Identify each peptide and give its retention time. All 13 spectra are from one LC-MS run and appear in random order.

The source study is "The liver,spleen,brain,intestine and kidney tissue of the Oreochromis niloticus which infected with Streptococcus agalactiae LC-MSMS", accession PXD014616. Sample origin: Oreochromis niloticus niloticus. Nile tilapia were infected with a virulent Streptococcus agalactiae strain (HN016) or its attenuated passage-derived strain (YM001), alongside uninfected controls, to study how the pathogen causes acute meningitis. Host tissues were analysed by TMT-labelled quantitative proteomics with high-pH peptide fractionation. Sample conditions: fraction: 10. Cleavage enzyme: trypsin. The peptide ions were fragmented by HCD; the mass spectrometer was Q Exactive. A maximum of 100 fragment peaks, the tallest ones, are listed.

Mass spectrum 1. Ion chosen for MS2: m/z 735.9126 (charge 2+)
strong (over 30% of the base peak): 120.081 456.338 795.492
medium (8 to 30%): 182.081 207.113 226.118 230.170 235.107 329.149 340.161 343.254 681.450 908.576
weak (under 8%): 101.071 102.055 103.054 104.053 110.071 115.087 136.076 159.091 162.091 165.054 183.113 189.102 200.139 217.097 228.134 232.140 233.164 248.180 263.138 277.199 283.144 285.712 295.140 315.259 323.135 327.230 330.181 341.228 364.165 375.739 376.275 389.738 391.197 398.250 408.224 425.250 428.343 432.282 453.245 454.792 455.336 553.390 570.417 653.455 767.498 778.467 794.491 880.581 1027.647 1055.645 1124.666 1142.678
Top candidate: (+229.16)-LLPQNIFSFY (prob. 99%)
What each peak is:
Imm-Q: 101.071
Imm-F: 120.081
Imm-Y: 136.076
y1: 182.081
internal NI-CO: 200.139
internal FS-CO: 207.113
internal FS-H2O: 217.097
internal PQ: 226.118
internal NI: 228.134
cleaved tag: 230.170
internal FS: 235.107
a1: 315.259
y2: 329.149
internal PQN: 340.161
b1: 343.254
a2: 428.343
internal LPQN: 453.245
b2: 456.338
b3: 553.390
a4: 653.455
b4: 681.450
a5: 767.498
b5-NH3: 778.467
b5: 795.492
a6: 880.581
b6: 908.576
a7: 1027.647
b7: 1055.645
b8-H2O: 1124.666
b8: 1142.678
tR = 94.5 min

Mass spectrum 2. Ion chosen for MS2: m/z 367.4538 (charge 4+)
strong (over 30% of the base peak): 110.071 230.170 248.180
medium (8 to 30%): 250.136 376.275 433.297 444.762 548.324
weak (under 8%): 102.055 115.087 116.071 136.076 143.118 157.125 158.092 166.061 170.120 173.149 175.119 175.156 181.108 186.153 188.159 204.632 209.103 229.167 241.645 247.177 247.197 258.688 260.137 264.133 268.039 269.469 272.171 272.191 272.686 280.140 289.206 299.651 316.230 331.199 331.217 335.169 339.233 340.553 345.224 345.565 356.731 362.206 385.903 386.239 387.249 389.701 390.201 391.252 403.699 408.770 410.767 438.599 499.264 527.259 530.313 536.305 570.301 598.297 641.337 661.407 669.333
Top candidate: (+229.16)-C(+57.02)HAAHLN(+0.98)GK(+229.16) (prob. 99%)
What each peak is:
Imm-H: 110.071
internal HA-CO: 181.108
internal HA: 209.103
cleaved tag: 230.170
b2²⁺: 264.133
b5³⁺: 269.469
internal HAA: 280.140
b3²⁺: 299.651
b4²⁺: 335.169
a1: 362.206
y1: 376.275
b1: 390.201
b5²⁺: 403.699
y2: 433.297
a2: 499.264
b2: 527.259
y3-H2O: 530.313
y3: 548.324
a3: 570.301
b3: 598.297
a4: 641.337
y4: 661.407
b4: 669.333
tR = 17.6 min

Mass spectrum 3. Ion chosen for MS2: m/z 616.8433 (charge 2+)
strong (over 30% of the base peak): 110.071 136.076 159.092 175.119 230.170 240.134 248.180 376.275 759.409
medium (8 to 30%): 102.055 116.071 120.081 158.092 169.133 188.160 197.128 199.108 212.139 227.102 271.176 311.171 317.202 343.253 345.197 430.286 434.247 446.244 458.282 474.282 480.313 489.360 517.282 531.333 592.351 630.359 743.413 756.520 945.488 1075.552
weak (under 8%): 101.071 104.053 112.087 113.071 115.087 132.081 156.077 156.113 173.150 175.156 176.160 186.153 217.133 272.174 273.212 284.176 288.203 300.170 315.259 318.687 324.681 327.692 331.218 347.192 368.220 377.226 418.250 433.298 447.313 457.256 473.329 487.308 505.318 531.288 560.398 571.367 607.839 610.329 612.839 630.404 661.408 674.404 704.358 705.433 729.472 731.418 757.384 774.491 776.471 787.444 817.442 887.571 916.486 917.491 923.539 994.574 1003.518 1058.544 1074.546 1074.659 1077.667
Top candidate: (+229.16)-SEAIEWLR (prob. 99%)
What each peak is:
Imm-E: 102.055
Imm-R-NH3: 112.087
y1-NH3: 158.092
Imm-W: 159.092
y1: 175.119
cleaved tag: 230.170
y2-NH3: 271.176
y2: 288.203
b1: 317.202
a2: 418.250
b2: 446.244
y3-NH3: 457.256
y3: 474.282
b3: 517.282
parent-H2O²⁺: 607.839
b4: 630.359
a5: 731.418
b5: 759.409
y6: 787.444
y7: 916.486
a6: 917.491
b6: 945.488
tR = 60.8 min

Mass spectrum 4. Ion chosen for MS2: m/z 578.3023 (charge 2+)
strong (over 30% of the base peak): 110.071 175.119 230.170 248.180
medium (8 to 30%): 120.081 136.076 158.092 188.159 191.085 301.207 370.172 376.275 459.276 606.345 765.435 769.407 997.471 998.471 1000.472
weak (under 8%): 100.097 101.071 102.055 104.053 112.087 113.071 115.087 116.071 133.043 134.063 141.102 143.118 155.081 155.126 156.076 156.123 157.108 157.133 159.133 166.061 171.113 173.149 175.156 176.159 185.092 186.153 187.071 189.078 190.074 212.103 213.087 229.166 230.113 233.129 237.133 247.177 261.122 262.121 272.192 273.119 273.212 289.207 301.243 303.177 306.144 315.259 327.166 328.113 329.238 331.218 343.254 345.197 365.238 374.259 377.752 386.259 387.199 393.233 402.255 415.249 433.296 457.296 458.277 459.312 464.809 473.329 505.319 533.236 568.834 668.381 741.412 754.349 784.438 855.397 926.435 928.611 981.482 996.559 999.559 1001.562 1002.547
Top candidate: (+229.16)-ATGFYPDR (prob. 98%)
What each peak is:
Imm-R-NH3: 112.087
Imm-F: 120.081
Imm-Y: 136.076
y1-H2O: 157.108
y1-NH3: 158.092
y1: 175.119
cleaved tag: 230.170
y2-NH3: 273.119
a1: 273.212
b1: 301.207
internal TGF: 306.144
y3-NH3: 370.172
a2: 374.259
y3: 387.199
b2: 402.255
b3: 459.276
y4-NH3: 533.236
b4: 606.345
a5: 741.412
y6: 754.349
b5: 769.407
y7: 855.397
b7: 981.482
tR = 38.2 min

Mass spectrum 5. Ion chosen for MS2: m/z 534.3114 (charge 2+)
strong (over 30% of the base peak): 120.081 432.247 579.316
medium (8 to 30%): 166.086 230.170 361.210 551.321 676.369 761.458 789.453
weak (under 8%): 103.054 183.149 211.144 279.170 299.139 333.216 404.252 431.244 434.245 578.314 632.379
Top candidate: (+229.16)-MAFPIIF (prob. 99%)
What each peak is:
Imm-F: 120.081
y1: 166.086
internal PI-CO: 183.149
internal PI: 211.144
cleaved tag: 230.170
y2: 279.170
a1: 333.216
b1: 361.210
a2: 404.252
b2: 432.247
a3: 551.321
b3: 579.316
b4: 676.369
a5: 761.458
b5: 789.453
tR = 94.6 min

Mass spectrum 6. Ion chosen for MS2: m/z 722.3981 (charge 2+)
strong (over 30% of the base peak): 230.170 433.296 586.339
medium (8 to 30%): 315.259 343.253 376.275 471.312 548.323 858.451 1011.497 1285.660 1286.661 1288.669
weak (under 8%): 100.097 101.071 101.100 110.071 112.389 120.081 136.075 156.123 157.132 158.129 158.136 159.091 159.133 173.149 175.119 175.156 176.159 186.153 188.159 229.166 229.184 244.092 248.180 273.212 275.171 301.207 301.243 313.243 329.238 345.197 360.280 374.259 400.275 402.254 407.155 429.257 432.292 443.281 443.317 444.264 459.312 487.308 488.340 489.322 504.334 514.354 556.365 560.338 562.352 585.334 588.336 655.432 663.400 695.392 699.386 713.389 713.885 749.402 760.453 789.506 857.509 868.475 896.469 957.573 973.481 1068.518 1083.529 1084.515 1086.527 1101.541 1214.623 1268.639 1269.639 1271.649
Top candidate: (+229.16)-LQDYFDGK(+229.16) (prob. 99%)
What each peak is:
Imm-Q: 101.071
Imm-F: 120.081
Imm-Y: 136.075
cleaved tag: 230.170
internal QD: 244.092
a1: 315.259
b1: 343.253
y1: 376.275
internal QDY: 407.155
y2: 433.296
a2: 443.317
b2: 471.312
y3: 548.323
b3: 586.339
y4: 695.392
parent-H2O²⁺: 713.389
parent-NH3²⁺: 713.885
b4: 749.402
y5: 858.451
a5: 868.475
b5: 896.469
y6: 973.481
b6: 1011.497
b7: 1068.518
y7-H2O: 1083.529
y7-NH3: 1084.515
y7: 1101.541
tR = 64.7 min

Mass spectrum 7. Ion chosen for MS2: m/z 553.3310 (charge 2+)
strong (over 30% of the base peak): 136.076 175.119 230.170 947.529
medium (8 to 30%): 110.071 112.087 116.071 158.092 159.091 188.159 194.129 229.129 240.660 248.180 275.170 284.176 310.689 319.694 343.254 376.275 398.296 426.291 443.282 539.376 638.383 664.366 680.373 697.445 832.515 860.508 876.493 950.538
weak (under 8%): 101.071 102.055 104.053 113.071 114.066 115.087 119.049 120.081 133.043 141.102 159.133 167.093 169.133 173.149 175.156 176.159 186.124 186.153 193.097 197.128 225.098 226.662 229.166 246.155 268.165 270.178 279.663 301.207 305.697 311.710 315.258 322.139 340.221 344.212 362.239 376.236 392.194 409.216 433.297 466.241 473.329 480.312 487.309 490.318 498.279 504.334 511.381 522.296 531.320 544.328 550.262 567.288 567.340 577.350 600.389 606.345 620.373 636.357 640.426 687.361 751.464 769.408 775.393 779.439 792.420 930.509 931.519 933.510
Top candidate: (+229.16)-PVITGYAR (prob. 99%)
What each peak is:
Imm-R-NH3: 112.087
Imm-Y: 136.076
y1-NH3: 158.092
y1: 175.119
y2-NH3: 229.129
cleaved tag: 230.170
y2: 246.155
internal TGY: 322.139
y3-NH3: 392.194
a2: 398.296
y3: 409.216
b2: 426.291
y4: 466.241
a3: 511.381
b3: 539.376
parent-H2O²⁺: 544.328
y5-NH3: 550.262
y5: 567.288
b4: 640.426
y6: 680.373
b5: 697.445
y7: 779.439
a6: 832.515
b6: 860.508
tR = 39.6 min

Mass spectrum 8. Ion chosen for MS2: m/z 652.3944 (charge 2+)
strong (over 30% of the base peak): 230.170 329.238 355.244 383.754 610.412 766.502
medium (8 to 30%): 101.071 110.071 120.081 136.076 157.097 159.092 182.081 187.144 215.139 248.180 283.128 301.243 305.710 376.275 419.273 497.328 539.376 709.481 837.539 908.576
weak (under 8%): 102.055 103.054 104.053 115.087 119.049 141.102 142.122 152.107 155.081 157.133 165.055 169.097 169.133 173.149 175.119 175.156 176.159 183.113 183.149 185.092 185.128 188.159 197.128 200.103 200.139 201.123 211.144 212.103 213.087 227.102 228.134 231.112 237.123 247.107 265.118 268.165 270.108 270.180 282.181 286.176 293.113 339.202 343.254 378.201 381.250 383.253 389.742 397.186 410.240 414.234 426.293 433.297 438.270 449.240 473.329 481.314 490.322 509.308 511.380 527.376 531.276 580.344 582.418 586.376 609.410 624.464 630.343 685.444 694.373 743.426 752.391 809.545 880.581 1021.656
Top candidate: (+229.16)-VPALVGAALTY (prob. 99%)
What each peak is:
Imm-Y: 136.076
internal PA-CO: 141.102
internal VG: 157.097
internal AL-CO: 157.133
internal PA: 169.097
y1: 182.081
internal AL: 185.128
internal LT-CO: 187.144
internal LT-H2O: 197.128
internal GAA: 200.103
internal LT: 215.139
internal VGA: 228.134
cleaved tag: 230.170
y2-H2O: 265.118
internal ALT-H2O: 268.165
internal LVG: 270.180
internal PAL: 282.181
y2: 283.128
internal ALT: 286.176
a1: 301.243
b1: 329.238
y3-H2O: 378.201
internal PALV: 381.250
b2: 426.293
internal PALVG: 438.270
y4-H2O: 449.240
b3: 497.328
internal PALVGA: 509.308
a4: 582.418
b4: 610.412
y7: 694.373
b5: 709.481
b6: 766.502
a7: 809.545
b7: 837.539
a8: 880.581
b8: 908.576
b9: 1021.656
tR = 88.5 min

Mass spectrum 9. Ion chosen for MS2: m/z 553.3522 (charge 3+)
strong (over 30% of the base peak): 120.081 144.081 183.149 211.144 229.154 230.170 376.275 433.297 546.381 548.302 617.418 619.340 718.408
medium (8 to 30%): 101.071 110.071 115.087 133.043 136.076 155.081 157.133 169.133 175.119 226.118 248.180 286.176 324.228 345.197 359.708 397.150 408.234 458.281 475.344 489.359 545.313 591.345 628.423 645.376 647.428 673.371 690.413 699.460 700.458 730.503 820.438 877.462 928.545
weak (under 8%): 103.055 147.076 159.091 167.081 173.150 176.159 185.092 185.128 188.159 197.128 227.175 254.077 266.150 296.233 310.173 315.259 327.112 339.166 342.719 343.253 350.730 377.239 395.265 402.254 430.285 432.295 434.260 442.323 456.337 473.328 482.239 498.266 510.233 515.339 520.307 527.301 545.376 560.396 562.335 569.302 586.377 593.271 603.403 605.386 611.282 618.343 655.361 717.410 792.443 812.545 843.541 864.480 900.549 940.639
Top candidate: (+229.16)-FGNAVPLIALGK(+229.16) (prob. 99%)
What each peak is:
Imm-F: 120.081
cleaved tag: 230.170
internal PLI: 324.228
y1: 376.275
b1: 377.239
internal PLIA: 395.265
y2: 433.297
b2: 434.260
a3: 520.307
y3: 546.381
b3: 548.302
a4: 591.345
y4: 617.418
b4: 619.340
a5: 690.413
b5: 718.408
y5: 730.503
a7: 900.549
b7: 928.545
y7: 940.639
tR = 80.8 min

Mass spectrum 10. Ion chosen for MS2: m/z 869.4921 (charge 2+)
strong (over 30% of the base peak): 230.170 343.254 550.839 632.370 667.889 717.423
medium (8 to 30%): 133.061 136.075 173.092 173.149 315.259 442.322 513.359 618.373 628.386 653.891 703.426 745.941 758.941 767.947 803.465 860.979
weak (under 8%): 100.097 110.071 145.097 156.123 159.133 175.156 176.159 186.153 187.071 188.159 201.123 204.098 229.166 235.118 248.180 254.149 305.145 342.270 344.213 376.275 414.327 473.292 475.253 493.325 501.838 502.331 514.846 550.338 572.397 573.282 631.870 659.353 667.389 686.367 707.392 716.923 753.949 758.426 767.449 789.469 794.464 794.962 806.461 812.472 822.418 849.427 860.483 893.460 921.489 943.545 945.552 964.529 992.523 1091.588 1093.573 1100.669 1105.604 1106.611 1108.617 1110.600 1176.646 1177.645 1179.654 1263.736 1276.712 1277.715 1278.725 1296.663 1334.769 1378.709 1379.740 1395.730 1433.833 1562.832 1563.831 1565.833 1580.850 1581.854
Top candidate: (+229.16)-IVADK(+229.16)DYAVTAN (prob. 99%)
What each peak is:
y1: 133.061
Imm-Y: 136.075
internal TA-CO: 145.097
internal TA: 173.092
y2-NH3: 187.071
internal VT: 201.123
y2: 204.098
cleaved tag: 230.170
y3: 305.145
a1: 315.259
b1: 343.254
a2: 414.327
b2: 442.322
internal DK(+229.16): 473.292
y5: 475.253
b3: 513.359
b6²⁺: 550.839
b4: 628.386
b7²⁺: 632.370
internal ADK(+229.16)D: 659.353
b8²⁺: 667.889
internal K(+229.16)DYA: 707.392
b9²⁺: 717.423
b10-H2O²⁺: 758.941
b10²⁺: 767.947
b11-H2O²⁺: 794.464
b11-H2O²⁺ M+1: 794.962
b11²⁺: 803.465
parent-H2O²⁺: 860.483
parent-NH3²⁺: 860.979
y8-NH3: 1093.573
b6: 1100.669
y8: 1110.600
b7: 1263.736
y10: 1296.663
b8: 1334.769
y11-NH3: 1378.709
y11: 1395.730
b9: 1433.833
tR = 51.0 min

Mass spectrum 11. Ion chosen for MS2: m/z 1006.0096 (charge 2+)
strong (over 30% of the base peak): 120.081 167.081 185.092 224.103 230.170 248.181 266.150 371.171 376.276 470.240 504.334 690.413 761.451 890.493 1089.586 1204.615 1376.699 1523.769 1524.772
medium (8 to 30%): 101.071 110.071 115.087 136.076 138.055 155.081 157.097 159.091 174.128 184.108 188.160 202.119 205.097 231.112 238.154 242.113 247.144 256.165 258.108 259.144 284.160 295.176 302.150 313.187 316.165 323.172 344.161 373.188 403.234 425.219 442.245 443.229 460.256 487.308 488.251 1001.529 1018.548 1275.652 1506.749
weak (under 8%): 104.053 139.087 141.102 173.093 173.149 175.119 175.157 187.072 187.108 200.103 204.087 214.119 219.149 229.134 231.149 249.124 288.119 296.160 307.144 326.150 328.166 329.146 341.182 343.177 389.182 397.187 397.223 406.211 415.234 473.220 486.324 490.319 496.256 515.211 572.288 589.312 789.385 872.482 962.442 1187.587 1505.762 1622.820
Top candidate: FGPSVFTADAQEAWQK(+229.16) (prob. 99%)
What each peak is:
Imm-Q: 101.071
Imm-F: 120.081
internal GP: 155.081
internal PS-CO: 157.097
Imm-W: 159.091
internal PS-H2O: 167.081
internal TA: 173.093
internal PS: 185.092
internal AD: 187.072
internal SV: 187.108
internal AQ: 200.103
b2: 205.097
internal VF-CO: 219.149
internal GPS-H2O: 224.103
cleaved tag: 230.170
internal FT-H2O: 231.112
internal GPS: 242.113
internal VF: 247.144
internal FT: 249.124
internal QE: 258.108
internal PSV-H2O: 266.150
internal PSV: 284.160
internal TAD: 288.119
b3: 302.150
internal AQE: 329.146
internal GPSV: 341.182
b4-H2O: 371.171
y1: 376.276
b4: 389.182
a5: 460.256
b5-H2O: 470.240
y2-H2O: 486.324
y2-NH3: 487.308
b5: 488.251
y2: 504.334
y3: 690.413
y4: 761.451
b8-H2O: 789.385
y5-H2O: 872.482
y5: 890.493
y6-NH3: 1001.529
y6: 1018.548
y7: 1089.586
y8-NH3: 1187.587
y8: 1204.615
y9: 1275.652
y10: 1376.699
y11-H2O: 1505.762
y11-NH3: 1506.749
y11: 1523.769
y11 M+1: 1524.772
tR = 74.5 min

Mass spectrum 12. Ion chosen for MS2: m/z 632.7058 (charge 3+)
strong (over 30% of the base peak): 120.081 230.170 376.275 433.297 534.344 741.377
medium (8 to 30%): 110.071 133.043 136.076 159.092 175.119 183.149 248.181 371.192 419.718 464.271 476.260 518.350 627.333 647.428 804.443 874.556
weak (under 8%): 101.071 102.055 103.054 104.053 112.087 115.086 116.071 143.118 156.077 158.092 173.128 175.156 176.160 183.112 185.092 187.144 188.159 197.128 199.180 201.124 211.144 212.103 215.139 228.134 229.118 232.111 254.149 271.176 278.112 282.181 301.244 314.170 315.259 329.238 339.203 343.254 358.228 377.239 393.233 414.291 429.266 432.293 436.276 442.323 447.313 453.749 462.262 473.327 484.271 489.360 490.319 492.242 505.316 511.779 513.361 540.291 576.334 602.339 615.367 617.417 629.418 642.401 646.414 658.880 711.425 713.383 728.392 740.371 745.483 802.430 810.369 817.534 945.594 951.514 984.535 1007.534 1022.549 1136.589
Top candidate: (+229.16)-YAYNPLAGGLLTGK(+229.16) (prob. 99%)
What each peak is:
Imm-Y: 136.076
internal PL-CO: 183.149
internal LT-CO: 187.144
internal LT-H2O: 197.128
internal PL: 211.144
internal NP: 212.103
internal LT: 215.139
internal GGL: 228.134
cleaved tag: 230.170
internal YN: 278.112
internal PLA: 282.181
internal PLAG: 339.203
y1: 376.275
b1: 393.233
y7-NH3²⁺: 429.266
y2: 433.297
a2: 436.276
b2: 464.271
y3: 534.344
b3: 627.333
y4-H2O: 629.418
y4: 647.428
a4: 713.383
b4: 741.377
y6: 817.534
y7: 874.556
y8: 945.594
b6: 951.514
b7: 1022.549
b9: 1136.589
tR = 77.7 min

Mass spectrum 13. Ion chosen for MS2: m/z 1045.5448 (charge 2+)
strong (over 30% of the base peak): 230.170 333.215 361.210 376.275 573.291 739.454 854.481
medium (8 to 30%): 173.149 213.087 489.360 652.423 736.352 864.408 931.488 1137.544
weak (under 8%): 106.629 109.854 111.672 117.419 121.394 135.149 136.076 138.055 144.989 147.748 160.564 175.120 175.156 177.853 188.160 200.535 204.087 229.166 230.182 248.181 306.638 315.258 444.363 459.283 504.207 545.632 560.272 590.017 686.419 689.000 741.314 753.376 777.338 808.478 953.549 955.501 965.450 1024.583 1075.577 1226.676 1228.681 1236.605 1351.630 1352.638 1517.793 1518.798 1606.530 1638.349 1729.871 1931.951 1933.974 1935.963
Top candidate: (+229.16)-MPDYQTTAVN(+0.98)SYLK(+229.16) (prob. 99%)
What each peak is:
Imm-Y: 136.076
internal PD: 213.087
cleaved tag: 230.170
a1: 333.215
b1: 361.210
y1: 376.275
y2: 489.360
internal PDYQ: 504.207
b3: 573.291
y3: 652.423
b4: 736.352
y4: 739.454
y5: 854.481
b5: 864.408
y6: 953.549
b6: 965.450
y7: 1024.583
b8: 1137.544
y9: 1226.676
b9: 1236.605
b10: 1351.630
b10 M+1: 1352.638
y11: 1517.793
y11 M+1: 1518.798
y13: 1729.871
tR = 62.1 min